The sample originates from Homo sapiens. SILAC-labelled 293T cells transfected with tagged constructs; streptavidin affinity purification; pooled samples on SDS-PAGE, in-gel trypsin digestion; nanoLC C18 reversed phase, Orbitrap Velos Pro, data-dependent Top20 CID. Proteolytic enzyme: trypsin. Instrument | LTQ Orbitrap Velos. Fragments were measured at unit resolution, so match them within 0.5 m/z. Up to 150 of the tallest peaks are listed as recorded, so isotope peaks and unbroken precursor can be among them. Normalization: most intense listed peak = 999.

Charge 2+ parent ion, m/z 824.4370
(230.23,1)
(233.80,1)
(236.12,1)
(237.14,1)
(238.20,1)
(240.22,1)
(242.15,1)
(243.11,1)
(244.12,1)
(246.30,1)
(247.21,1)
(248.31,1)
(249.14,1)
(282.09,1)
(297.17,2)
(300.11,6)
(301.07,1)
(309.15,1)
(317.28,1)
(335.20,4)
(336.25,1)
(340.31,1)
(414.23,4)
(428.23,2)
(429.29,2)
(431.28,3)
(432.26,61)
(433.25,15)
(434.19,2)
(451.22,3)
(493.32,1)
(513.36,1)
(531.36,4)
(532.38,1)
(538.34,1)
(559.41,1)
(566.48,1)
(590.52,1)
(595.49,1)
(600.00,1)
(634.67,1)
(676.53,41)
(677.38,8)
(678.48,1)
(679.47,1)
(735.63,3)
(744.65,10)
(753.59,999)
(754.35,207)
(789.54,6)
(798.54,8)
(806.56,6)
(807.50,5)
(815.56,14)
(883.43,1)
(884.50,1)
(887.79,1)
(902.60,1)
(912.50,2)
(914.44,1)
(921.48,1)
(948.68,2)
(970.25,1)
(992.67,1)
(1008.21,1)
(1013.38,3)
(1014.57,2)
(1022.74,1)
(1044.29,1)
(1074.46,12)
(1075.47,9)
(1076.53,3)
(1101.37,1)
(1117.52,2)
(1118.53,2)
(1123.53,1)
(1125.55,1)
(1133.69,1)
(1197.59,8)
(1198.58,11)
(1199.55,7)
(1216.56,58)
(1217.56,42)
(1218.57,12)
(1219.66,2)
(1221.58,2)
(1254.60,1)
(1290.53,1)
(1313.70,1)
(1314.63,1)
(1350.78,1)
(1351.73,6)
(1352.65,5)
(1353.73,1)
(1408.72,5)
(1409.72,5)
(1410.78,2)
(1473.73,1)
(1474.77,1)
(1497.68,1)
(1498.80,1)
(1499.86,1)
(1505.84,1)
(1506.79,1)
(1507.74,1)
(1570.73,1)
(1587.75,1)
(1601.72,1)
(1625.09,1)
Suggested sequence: AAPGPGPSTFSFVPPSK[Label:2H(4)]
Confidence: low
Neutral mass: 1646.859 Da
Peaks accounted for:
  432.26 y4
  676.53 y13++
  753.59 y15++
  1216.56 b13
  1217.56 b13 isotope